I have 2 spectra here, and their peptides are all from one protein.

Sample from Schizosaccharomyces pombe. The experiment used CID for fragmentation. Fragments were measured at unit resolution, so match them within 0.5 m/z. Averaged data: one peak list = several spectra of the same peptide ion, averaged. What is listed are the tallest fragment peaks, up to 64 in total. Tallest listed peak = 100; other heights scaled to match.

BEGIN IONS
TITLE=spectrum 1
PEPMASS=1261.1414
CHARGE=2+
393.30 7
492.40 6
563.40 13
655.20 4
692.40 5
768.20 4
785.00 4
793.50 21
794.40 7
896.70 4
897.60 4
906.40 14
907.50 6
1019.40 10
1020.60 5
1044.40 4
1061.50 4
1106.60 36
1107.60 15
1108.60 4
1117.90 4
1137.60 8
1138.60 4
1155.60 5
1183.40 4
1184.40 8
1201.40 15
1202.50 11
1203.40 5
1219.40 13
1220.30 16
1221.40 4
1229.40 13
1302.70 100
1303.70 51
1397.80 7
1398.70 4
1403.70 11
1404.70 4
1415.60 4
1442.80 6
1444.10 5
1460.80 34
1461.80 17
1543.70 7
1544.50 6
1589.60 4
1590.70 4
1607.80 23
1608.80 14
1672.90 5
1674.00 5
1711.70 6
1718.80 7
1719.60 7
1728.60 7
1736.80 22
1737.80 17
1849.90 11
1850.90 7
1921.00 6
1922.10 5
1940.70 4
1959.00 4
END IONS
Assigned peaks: {"y3": 393.30, "y4": 492.40, "y5": 563.40, "b6-NH3": 655.20, "y6": 692.40, "b7-NH3": 768.20, "y7": 793.50, "y7 13C": 794.40, "y8": 906.40, "y8 13C": 907.50, "y9": 1019.40, "y9 13C": 1020.60, "b9-NH3": 1044.40, "b9": 1061.50, "y10": 1106.60, "y10 13C": 1107.60, "b11-H2O": 1201.40, "b11-H2O 13C": 1202.50, "b11": 1219.40, "y12": 1302.70, "y12 13C": 1303.70, "y13": 1403.70, "y13 13C": 1404.70, "b13": 1415.60, "y14-H2O": 1442.80, "y14": 1460.80, "y14 13C": 1461.80, "y15": 1607.80, "y15 13C": 1608.80, "b16-NH3": 1711.70, "y16-H2O": 1718.80, "y16": 1736.80, "y16 13C": 1737.80, "y17": 1849.90, "y17 13C": 1850.90, "y18": 1921.00, "y18 13C": 1922.10, "b18": 1959.00}
Best hit: WTAQNALEM(+15.99)GTPVSLITEAVFAR (prob. 99%)

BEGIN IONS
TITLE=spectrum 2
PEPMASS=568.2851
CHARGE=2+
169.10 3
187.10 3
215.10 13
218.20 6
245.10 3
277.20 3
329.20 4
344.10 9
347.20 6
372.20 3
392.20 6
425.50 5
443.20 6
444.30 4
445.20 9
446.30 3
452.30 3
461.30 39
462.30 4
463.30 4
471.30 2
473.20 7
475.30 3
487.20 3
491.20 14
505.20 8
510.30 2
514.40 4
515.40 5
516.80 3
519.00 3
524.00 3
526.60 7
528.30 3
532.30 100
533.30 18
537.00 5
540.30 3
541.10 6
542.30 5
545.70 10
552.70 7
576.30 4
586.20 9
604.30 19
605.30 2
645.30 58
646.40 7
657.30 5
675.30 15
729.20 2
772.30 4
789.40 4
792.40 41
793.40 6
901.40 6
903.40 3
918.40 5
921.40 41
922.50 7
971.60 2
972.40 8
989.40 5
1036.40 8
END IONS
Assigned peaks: {"a2": 187.10, "b2": 215.10, "y2": 218.20, "y3-H2O": 329.20, "b3": 344.10, "y3": 347.20, "y4-H2O": 443.20, "y4": 461.30, "y4 13C": 462.30, "b4-H2O": 473.20, "b4": 491.20, "y5": 532.30, "y5 13C": 533.30, "a5": 576.30, "b5-H2O": 586.20, "b5": 604.30, "b5 13C": 605.30, "y6": 645.30, "y6 13C": 646.40, "b6-H2O": 657.30, "b6": 675.30, "b7-NH3": 772.30, "b7": 789.40, "y7": 792.40, "y7 13C": 793.40, "b8-NH3": 901.40, "y8-H2O": 903.40, "b8": 918.40, "y8": 921.40, "y8 13C": 922.50, "b9-NH3": 972.40, "b9": 989.40, "y9": 1036.40}
Best hit: VDEFLANEAK (prob. 99%)

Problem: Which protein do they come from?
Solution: 6-phosphogluconate dehydrogenase, decarboxylating (SPBC660.16, P78812).

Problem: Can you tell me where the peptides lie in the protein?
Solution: VDEFLANEAK (42-51), WTAQNALEMGTPVSLITEAVFAR (269-291).

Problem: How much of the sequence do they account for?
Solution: 33 of its 492 residues (7%).